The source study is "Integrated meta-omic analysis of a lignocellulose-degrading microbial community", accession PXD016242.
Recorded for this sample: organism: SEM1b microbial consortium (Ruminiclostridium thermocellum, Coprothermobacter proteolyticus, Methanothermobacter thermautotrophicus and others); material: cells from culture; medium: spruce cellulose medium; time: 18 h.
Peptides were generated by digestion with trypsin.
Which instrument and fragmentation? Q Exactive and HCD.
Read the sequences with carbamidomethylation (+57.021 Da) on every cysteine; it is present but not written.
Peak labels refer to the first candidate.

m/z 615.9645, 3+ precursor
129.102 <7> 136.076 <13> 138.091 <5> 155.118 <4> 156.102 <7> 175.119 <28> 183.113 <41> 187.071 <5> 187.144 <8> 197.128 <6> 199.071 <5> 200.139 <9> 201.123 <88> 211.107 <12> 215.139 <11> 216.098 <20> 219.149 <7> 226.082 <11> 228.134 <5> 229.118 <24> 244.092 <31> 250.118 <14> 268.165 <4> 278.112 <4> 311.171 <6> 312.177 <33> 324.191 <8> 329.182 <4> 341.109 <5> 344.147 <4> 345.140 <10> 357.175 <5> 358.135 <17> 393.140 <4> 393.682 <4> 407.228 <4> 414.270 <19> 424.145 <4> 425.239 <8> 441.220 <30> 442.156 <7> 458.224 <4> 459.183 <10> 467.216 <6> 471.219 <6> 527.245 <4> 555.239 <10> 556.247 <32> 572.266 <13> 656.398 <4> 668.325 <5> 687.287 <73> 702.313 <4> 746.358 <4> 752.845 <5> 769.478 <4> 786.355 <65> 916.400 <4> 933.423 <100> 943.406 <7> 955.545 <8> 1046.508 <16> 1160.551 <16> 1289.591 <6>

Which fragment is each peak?
y1 +R 175.119 | y2 +H 312.177 | y3 +E 441.220 | y4 +D 556.247 | y5 +M 687.287 | y5^2 344.147 | y6 +V 786.355 | y6^2 393.682 | y7 +F 933.423 | y7^2 467.216 | y8 +I 1046.508 | y9 +N 1160.551 | y10 +E 1289.591 | y12^2 +TN 752.845 | b2 +EV 229.118 | y7-NH3 916.400 | y9-NH3^2 572.266 | b2-H2O 211.107 | b3-H2O 324.191 | b4-H2O 425.239 | b6-H2O 668.325 | a2 201.123 | int LT-CO 187.144 | int LT-H2O 197.128 | int NI-CO 200.139 | int LT 215.139 | int TN 216.098 | int NE-H2O 226.082 | int NI 228.134 | int NE 244.092 | int LTN-H2O 311.171 | int LTN 329.182 | int TNE 345.140 | int ENI 357.175 | int NEN 358.135 | int LTNE 458.224 | int TNEN 459.183 | int NENI 471.219

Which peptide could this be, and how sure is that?
EVLTNENIFVMDEHR, very strong, 99%

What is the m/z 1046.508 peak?
The m/z 1046.508 peak is y8, meaning the last 8 residues (IFVMDEHR), charge 1+.

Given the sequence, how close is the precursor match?
The calculated m/z comes out at 615.9648, for an error of -0.6 ppm.

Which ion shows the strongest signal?
The ion y7 accounts for m/z 933.423: the last 7 residues (FVMDEHR), charge 1+.